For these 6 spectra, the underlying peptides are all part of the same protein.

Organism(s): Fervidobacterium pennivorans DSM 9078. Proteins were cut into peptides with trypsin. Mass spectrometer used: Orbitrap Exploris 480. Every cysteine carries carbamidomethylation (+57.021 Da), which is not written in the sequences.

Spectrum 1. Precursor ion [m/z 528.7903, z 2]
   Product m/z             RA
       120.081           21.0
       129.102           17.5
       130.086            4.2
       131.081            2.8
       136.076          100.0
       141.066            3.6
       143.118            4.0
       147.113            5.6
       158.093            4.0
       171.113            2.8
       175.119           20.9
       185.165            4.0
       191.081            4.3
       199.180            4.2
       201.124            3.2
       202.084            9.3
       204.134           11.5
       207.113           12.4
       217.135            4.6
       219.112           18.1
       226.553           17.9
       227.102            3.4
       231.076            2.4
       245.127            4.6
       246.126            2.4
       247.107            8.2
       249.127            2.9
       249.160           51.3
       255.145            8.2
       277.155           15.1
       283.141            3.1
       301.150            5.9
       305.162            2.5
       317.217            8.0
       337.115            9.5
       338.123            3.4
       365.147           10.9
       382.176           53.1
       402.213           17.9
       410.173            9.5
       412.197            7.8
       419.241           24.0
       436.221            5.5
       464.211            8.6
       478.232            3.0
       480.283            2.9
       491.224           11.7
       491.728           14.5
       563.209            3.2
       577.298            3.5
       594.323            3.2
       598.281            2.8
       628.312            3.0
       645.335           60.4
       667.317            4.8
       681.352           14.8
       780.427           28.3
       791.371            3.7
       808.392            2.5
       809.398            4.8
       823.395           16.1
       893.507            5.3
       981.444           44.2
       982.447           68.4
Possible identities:
  YLVSNYIGK (99%)
Interpreted peaks: 147.113 y1+ | 204.134 y2+ | 317.217 y3+ | 480.283 y4+ | 594.323 y5+ | 681.352 y6+ | 780.427 y7+ | 893.507 y8+ | 277.155 b2+ | 577.298 b5+ | 129.102 y1-H2O+ | 130.086 y1-NH3+ | 249.160 a2+ | 283.141 internal VSN-H2O | 301.150 internal VSN | 365.147 internal SNY | 464.211 internal VSNY | 478.232 internal SNYI | 136.076 imm. Y

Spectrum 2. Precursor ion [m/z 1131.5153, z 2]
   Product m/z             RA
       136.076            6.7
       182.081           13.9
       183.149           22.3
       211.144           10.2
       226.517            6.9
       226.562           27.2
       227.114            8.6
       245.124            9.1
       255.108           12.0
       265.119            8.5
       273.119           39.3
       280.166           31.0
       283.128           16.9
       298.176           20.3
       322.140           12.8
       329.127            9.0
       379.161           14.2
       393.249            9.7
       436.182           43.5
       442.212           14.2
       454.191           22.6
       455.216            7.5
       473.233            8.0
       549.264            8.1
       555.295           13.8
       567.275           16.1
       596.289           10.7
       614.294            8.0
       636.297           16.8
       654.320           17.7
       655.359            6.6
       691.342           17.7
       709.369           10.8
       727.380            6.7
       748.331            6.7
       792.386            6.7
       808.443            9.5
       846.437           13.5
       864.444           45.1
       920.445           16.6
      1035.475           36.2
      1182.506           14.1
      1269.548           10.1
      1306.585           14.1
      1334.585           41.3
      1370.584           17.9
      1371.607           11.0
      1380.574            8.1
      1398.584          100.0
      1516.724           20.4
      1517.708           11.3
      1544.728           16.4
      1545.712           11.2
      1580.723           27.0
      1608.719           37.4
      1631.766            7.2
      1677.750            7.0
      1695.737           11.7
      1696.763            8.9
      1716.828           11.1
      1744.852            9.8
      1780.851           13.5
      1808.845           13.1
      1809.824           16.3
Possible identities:
  IYREETQDM(ox)SEPISIGGGTY (99%)
Interpreted peaks: 182.081 y1+ | 283.128 y2+ | 454.191 y5+ | 567.275 y6+ | 654.320 y7+ | 864.444 y9+ | 691.342 b5+ | 792.386 b6+ | 920.445 b7+ | 1035.475 b8+ | 1182.506 b9+ | 1269.548 b10+ | 1398.584 b11+ | 748.331 b12++ | 1608.719 b13+ | 1695.737 b14+ | 1808.845 b15+ | 265.119 y2-H2O+ | 322.140 y3-H2O+ | 379.161 y4-H2O+ | 436.182 y5-H2O+ | 549.264 y6-H2O+ | 636.297 y7-H2O+ | 846.437 y9-H2O+ | 1334.585 b11-CH4SO+ | 1380.574 b11-H2O+ | 1544.728 b13-CH4SO+ | 1677.750 b14-H2O+ | 1370.584 a11+ | 1580.723 a13+ | 1780.851 a15+ | 183.149 internal PI-CO | 211.144 internal PI | 273.119 internal GGGT | 280.166 internal PIS-H2O | 298.176 internal PIS | 136.076 imm. Y

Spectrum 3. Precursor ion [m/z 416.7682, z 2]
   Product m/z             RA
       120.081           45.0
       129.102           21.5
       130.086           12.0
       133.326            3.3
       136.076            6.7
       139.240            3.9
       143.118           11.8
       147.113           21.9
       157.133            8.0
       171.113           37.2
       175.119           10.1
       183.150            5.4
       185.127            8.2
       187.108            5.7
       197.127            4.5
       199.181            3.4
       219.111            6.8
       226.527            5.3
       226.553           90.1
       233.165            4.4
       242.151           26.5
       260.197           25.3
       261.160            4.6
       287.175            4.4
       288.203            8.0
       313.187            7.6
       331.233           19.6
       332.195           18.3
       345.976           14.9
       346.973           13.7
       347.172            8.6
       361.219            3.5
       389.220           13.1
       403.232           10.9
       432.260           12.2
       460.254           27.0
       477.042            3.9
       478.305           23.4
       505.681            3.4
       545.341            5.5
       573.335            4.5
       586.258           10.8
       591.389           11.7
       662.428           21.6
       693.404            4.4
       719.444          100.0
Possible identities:
  IGALFALK (99%)
Interpreted peaks: 147.113 y1+ | 260.197 y2+ | 331.233 y3+ | 478.305 y4+ | 591.389 y5+ | 662.428 y6+ | 719.444 y7+ | 171.113 b2+ | 242.151 b3+ | 573.335 b6+ | 129.102 y1-H2O+ | 130.086 y1-NH3+ | 143.118 a2+ | 545.341 a6+ | 157.133 internal AL-CO | 185.127 internal AL | 219.111 internal FA | 233.165 internal LF-CO | 261.160 internal LF | 332.195 internal ALF | 389.220 internal GALF | 403.232 internal ALFA | 120.081 imm. F

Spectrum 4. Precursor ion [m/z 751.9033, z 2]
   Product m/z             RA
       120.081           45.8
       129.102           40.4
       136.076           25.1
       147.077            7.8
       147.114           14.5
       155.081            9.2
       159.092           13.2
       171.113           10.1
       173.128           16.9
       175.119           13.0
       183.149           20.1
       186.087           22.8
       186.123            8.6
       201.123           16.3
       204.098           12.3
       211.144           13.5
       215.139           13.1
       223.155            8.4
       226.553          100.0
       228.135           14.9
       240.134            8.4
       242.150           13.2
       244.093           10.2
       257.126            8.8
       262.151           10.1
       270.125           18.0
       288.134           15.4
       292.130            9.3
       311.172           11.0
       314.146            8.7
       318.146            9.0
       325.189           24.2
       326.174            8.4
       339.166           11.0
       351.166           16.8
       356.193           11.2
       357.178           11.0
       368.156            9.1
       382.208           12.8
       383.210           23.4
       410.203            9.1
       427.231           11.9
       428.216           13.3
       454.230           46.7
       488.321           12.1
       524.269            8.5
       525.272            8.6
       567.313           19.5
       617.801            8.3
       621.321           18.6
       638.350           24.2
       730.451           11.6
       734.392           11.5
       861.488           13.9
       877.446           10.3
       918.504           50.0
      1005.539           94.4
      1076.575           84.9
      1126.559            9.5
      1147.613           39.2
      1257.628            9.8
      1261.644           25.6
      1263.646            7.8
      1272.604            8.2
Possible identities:
  AGINAASGMLELLSR (99%)
Interpreted peaks: 175.119 y1+ | 262.151 y2+ | 488.321 y4+ | 730.451 y6+ | 861.488 y7+ | 918.504 y8+ | 1005.539 y9+ | 1076.575 y10+ | 1147.613 y11+ | 1261.644 y12+ | 242.150 b3+ | 356.193 b4+ | 427.231 b5+ | 339.166 b4-NH3+ | 410.203 b5-NH3+ | 257.126 internal NAA

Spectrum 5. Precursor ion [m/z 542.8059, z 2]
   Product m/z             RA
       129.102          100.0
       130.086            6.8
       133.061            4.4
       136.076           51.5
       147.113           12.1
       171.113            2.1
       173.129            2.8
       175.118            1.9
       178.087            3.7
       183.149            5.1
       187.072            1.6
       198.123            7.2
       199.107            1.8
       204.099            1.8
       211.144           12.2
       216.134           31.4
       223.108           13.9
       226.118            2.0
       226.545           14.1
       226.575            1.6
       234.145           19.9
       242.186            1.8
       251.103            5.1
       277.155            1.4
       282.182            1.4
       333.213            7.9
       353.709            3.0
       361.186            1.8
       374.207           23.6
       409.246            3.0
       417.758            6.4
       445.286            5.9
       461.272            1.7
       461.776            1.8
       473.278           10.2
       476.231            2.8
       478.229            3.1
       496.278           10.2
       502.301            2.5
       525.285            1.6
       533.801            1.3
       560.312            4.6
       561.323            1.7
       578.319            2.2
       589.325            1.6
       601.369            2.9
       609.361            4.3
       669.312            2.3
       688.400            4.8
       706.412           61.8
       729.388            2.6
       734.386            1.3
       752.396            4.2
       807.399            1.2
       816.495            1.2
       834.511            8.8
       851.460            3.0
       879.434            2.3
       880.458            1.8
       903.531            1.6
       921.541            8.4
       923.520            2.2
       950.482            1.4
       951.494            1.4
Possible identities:
  YSKPLYVSK (99%)
Interpreted peaks: 147.113 y1+ | 234.145 y2+ | 333.213 y3+ | 496.278 y4+ | 609.361 y5+ | 706.412 y6+ | 353.709 y6++ | 834.511 y7+ | 417.758 y7++ | 921.541 y8+ | 461.272 y8++ | 251.103 b2+ | 752.396 b6+ | 851.460 b7+ | 129.102 y1-H2O+ | 130.086 y1-NH3+ | 216.134 y2-H2O+ | 688.400 y6-H2O+ | 816.495 y7-H2O+ | 409.246 y7-NH3++ | 903.531 y8-H2O+ | 361.186 b3-H2O+ | 734.386 b6-H2O+ | 223.108 a2+ | 533.801 precursor-H2O++ | 183.149 internal PL-CO | 211.144 internal PL | 277.155 internal LY | 374.207 internal PLY | 473.278 internal PLYV | 502.301 internal KPLY | 136.076 imm. Y | 461.776 y8++ isotope

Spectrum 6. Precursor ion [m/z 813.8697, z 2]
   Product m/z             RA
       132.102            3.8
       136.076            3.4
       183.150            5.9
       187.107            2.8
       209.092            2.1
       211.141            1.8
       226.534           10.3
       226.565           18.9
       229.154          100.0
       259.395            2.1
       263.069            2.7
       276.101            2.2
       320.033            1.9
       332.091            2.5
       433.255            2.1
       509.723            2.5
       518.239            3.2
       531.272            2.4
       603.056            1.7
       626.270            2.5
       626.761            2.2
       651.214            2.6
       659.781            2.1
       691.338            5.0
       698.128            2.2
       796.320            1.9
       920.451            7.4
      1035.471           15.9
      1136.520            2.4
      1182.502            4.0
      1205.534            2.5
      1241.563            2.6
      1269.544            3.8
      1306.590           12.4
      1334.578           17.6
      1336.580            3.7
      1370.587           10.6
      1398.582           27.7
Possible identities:
  IYREETQDM(ox)SEPI (99%)
Interpreted peaks: 132.102 y1+ | 229.154 y2+ | 433.255 b3+ | 691.338 b5+ | 920.451 b7+ | 1035.471 b8+ | 518.239 b8++ | 1182.502 b9+ | 1269.544 b10+ | 1398.582 b11+ | 509.723 b8-NH3++ | 1205.534 b10-CH4SO+ | 626.270 b10-H2O++ | 626.761 b10-NH3++ | 1334.578 b11-CH4SO+ | 1370.587 a11+ | 263.069 internal DM(ox) | 136.076 imm. Y

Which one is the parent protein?
Dipeptidase, putative (Ferpe_1227, H9UCS2).

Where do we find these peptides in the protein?
IGALFALK (127-134), YLVSNYIGK (238-246), AGINAASGMLELLSR (274-288), YSKPLYVSK (375-383), IYREETQDMSEPI (394-406), IYREETQDMSEPISIGGGTY (394-413).

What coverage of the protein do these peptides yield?
61 of 463 residues; coverage 13%.